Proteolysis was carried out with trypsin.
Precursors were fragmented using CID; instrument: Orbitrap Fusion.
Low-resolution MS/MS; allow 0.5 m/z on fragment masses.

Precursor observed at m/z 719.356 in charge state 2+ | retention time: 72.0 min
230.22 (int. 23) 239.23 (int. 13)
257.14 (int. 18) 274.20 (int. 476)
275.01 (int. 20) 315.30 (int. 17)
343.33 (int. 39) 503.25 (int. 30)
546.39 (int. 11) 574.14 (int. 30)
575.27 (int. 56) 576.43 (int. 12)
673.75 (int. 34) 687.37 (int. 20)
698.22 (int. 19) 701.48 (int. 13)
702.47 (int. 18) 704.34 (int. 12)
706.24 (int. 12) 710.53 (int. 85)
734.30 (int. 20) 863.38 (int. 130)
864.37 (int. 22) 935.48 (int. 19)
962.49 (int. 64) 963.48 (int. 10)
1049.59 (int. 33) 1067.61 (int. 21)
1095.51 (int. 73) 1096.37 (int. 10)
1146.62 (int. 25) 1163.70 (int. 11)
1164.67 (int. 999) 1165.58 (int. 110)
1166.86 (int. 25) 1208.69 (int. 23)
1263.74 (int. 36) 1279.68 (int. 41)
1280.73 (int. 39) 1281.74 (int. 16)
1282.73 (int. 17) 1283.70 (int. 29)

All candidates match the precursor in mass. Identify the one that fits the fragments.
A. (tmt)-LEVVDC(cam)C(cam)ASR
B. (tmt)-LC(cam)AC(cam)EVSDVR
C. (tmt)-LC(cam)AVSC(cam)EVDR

Result: B, (tmt)-LC(cam)AC(cam)EVSDVR. Matching b and y ions: 3 for A, 14 for B and 9 for C.

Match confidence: 0.99
Peak annotations:
  274.20 y2 +VR
  575.27 y5 +VSD
  1095.51 y9
  343.33 b1 +(tmt)-L
  503.25 b2 +C(cam)
  574.14 b3 +A
  863.38 b5 +C(cam)E
  962.49 b6 +V
  1049.59 b7 +S
  1164.67 b8 +D
  1263.74 b9 +V
  1146.62 b8-H2O
  710.53 precursor-H2O 2+
  576.43 y5 iso1
  963.48 b6 iso1
  1096.37 y9 iso1
  1165.58 b8 iso1